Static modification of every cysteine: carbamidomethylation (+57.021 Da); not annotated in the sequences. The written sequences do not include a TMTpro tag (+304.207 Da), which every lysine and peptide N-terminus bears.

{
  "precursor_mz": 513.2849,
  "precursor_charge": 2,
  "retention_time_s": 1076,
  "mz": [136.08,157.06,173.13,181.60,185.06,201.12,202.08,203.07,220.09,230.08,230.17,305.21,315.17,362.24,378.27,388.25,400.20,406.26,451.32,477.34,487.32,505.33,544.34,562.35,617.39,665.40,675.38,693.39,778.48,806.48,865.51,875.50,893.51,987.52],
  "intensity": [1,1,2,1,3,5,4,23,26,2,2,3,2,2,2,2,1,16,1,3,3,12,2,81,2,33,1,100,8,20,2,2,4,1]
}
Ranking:
* TVGMLSN - very high
PTMs: only the fixed ones | Theoretical neutral mass: 1024.5548 Da | Matched intensity: 94% | Bonds covered: 6 of 6 | Protein: V-type proton ATPase catalytic subunit A (Atp6v1a, P50516) | Observed mass: 1024.555 Da | Cleavage: one end was not made by the enzyme
Identified fragments: LS-CO internal = 173.13; LS internal = 201.12; y2-H2O = 202.08; y2-NH3 = 203.07; y2 = 220.09; intact tag = 305.21; y3-H2O = 315.17; a1 = 378.27; b1 = 406.26; a2 = 477.34; b2-H2O = 487.32; b2 = 505.33; b3-H2O = 544.34; b3 = 562.35; a4 = 665.40; b4-H2O = 675.38; b4 = 693.39; a5 = 778.48; b5 = 806.48; a6 = 865.51; b6-H2O = 875.50; b6 = 893.51

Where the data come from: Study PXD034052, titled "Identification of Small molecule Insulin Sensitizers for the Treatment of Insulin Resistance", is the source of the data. Sampled organism(s): Mus musculus. Enzyme: trypsin. Precursors were fragmented using HCD; instrument: Orbitrap Eclipse.